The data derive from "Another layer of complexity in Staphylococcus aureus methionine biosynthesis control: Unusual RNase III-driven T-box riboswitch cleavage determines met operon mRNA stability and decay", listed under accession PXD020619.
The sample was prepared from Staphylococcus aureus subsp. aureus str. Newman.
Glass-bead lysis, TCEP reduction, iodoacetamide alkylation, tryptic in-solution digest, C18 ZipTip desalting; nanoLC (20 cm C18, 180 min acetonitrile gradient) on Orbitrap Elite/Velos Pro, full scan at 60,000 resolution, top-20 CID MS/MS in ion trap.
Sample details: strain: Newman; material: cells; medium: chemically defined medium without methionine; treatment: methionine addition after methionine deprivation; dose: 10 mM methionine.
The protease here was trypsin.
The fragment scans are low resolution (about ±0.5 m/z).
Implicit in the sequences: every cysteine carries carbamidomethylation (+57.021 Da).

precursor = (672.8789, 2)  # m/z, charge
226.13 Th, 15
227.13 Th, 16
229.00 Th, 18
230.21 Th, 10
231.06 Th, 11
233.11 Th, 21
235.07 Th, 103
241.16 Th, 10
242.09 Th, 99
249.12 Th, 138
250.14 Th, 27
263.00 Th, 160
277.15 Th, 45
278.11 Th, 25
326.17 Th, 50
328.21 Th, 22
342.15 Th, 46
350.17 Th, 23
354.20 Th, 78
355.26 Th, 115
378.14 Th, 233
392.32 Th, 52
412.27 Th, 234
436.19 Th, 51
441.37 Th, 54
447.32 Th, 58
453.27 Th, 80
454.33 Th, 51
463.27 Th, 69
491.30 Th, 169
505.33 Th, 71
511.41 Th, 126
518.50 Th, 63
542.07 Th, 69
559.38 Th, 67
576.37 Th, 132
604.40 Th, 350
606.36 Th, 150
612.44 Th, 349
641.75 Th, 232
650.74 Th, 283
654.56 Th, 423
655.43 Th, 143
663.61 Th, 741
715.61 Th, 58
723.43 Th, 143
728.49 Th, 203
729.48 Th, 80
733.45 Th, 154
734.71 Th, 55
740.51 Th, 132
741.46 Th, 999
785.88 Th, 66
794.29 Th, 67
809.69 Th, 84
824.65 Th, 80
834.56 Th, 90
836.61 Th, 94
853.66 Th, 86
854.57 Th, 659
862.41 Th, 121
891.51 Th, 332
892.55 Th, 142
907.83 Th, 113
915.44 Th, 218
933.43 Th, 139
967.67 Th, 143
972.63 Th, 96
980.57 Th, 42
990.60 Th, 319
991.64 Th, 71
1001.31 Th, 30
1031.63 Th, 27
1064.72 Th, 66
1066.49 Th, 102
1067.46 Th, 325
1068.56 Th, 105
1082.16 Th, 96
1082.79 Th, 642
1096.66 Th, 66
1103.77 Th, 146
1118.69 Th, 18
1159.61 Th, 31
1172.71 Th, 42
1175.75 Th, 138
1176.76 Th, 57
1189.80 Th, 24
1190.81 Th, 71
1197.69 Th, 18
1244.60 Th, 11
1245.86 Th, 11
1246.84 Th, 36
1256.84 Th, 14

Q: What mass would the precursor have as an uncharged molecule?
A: Take the m/z, subtract 1.00728, multiply what remains by 2, and you get 1343.743 Da.

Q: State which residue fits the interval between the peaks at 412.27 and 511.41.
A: Gap of 99.14 observed, consistent with residue mass 99.07 for valine (V).

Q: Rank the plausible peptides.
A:
* VYDLLETVGLSK[+8.0142], very strong, 99%

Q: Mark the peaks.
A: y7 = 741.46 | precursor-18^2 = 663.61 | y8 = 854.57 | y10 = 1082.79 | b5 = 604.40 | y6 = 612.44 | b9 = 990.60 | y4 = 412.27 | b3 = 378.14 | b8-18 = 915.44 | b4 = 491.30 | b6 = 733.45 | b10 = 1103.77 | y9 = 967.67 | y7-18 = 723.43 | b8 = 933.43 | a5 = 576.37 | y5 = 511.41 | y3 = 355.26 | a2 = 235.07 | y2 = 242.09 | b9-18 = 972.63 | b7 = 834.56 | b11 = 1190.81 | b9 isotope = 991.64 | a4 = 463.27 | y10^2 = 542.07 | y10-18 = 1064.72 | b11-18 = 1172.71 | a3 = 350.17